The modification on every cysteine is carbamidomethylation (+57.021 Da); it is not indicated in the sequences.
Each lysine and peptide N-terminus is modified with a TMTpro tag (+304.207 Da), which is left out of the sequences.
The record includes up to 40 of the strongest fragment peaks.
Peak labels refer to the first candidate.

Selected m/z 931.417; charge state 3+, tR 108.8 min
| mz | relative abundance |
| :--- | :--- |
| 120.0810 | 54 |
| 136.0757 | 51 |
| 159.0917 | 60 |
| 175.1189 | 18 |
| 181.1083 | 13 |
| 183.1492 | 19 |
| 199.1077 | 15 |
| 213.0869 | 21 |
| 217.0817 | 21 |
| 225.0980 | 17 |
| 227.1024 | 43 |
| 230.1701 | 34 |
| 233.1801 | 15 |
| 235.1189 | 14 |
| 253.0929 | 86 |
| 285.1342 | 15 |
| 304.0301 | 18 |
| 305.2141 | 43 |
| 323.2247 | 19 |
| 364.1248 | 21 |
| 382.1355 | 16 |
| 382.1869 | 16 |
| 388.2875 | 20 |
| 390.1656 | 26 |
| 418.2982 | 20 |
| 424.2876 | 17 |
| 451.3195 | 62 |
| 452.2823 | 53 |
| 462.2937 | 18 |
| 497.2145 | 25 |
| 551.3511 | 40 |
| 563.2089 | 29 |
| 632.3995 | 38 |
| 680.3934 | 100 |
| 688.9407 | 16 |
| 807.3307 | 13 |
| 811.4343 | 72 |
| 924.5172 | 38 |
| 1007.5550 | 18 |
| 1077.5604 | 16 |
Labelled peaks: 120.08: imm F; 136.08: imm Y; 159.09: imm W; 199.11: int PE-CO; 225.10: int DH-CO; 227.10: int PE; 235.12: int HP; 253.09: int DH; 285.13: int FH; 305.21: cleaved tag; 364.12: int HDE-H2O; 382.14: int HDE; 382.19: int PFH; 390.17: int PEY; 424.29: a1; 452.28: b1; 497.21: int PFHD; 551.35: b2; 563.21: y4; 680.39: b3; 807.33: y6; 811.43: b4; 924.52: b5; 1007.56: b6-CH4SO
ID: FVEMLM(ox)WSDHPEYPFHDEY
ID confidence: 0.90
Molecular formula: C124[13C]7H175N25[15N]2O37S2 | Calculated monoisotopic mass: 2791.2259 Da | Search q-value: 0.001 | From protein: Aldo-keto reductase family 1 member D1 (Akr1d1, P31210) | Position in protein: 308-326

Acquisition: The sample material stems from Rattus norvegicus. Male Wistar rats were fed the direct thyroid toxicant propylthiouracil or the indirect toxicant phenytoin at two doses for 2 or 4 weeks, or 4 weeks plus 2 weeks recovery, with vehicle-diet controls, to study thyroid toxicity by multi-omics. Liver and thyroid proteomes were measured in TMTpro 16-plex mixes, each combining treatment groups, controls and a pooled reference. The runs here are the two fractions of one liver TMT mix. The sample: strain: Wistar (RjHan:WI), male; material: liver; fraction: 2. Digestion protease: trypsin. Fragmentation was carried out by HCD, with Q Exactive HF as the instrument.